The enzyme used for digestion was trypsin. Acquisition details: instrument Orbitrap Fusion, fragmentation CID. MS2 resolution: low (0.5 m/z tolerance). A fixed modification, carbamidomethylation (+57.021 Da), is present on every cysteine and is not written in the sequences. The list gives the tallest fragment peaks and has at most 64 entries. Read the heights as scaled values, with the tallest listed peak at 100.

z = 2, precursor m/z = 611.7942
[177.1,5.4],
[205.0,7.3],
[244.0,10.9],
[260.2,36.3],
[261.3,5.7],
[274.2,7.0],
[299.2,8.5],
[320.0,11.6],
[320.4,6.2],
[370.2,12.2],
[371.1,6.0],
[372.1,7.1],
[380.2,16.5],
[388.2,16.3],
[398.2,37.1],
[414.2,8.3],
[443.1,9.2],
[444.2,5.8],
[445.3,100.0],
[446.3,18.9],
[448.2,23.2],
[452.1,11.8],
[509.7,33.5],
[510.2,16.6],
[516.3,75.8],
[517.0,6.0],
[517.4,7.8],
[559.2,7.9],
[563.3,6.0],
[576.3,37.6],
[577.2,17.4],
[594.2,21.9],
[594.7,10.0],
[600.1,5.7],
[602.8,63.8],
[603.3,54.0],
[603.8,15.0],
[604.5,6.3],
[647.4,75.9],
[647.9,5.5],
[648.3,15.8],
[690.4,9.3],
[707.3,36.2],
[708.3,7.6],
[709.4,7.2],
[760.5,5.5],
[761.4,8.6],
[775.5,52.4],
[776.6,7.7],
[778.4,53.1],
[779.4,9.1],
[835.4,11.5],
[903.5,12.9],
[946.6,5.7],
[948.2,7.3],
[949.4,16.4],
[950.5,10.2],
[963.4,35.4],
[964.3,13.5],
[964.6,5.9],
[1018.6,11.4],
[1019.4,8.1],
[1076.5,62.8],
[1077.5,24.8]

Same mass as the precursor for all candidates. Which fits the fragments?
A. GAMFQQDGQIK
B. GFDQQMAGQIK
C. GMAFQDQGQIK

GFDQQMAGQIK, choice B. Count the b and y ions that match: 7 for A, 19 for B and 8 for C.

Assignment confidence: 0.99
Assignments: 445.3: y4; 647.4: y6; 516.3: y5; 602.8: parent-H2O²⁺; 1076.5: b10; 778.4: b7; 775.5: y7; 576.3: b5; 260.2: y2; 707.3: b6; 963.4: b9; 509.7: y9²⁺; 1077.5: b10 13C; 448.2: b4; 446.3: y4 13C; 577.2: b5 13C; 388.2: y3 or y7²⁺; 964.3: b9 13C; 903.5: y8; 370.2: y3-H2O; 320.0: b3; 835.4: b8; 1018.6: y9; 779.4: b7 13C; 761.4: b7-NH3; 1019.4: y9 13C; 559.2: b5-NH3; 776.6: y7 13C; 708.3: b6 13C; 205.0: b2; 760.5: b7-H2O; 177.1: a2